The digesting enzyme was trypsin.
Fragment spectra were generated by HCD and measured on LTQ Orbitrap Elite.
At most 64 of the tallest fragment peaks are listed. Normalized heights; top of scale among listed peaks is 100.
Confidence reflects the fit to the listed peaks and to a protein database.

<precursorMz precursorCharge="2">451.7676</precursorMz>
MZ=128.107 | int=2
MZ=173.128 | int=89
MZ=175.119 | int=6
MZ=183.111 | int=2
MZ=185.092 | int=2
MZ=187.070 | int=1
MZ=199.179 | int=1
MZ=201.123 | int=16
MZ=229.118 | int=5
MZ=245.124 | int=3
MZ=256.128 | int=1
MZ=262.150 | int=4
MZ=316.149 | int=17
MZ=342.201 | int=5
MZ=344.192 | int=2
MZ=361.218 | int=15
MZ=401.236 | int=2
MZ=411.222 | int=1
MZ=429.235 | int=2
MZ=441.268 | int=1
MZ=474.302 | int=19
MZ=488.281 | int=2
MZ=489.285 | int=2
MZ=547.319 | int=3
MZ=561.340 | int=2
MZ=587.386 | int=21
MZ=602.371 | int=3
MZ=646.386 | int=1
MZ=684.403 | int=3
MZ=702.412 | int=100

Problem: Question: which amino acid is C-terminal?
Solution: R (arginine).

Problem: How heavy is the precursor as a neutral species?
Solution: M = (m/z − 1.00728) × 2 = 901.521 Da.

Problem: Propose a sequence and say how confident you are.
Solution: SIDLLVSR
Posterior probability: 99%
Lower-ranked matches: n/a

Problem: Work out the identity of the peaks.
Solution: y1 = 175.119, y2 = 262.150, y3 = 361.218, y4 = 474.302, y5 = 587.386, y6 = 702.412, b2 = 201.123, b3 = 316.149, b4 = 429.235, y2-NH3 = 245.124, y3-NH3 = 344.192, y6-H2O = 684.403, b2-H2O = 183.111, b4-H2O = 411.222, a2 = 173.128, a4 = 401.236, ID internal = 229.118, IDL internal = 342.201, DLLV internal = 441.268

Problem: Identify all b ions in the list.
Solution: b2, b3 and b4.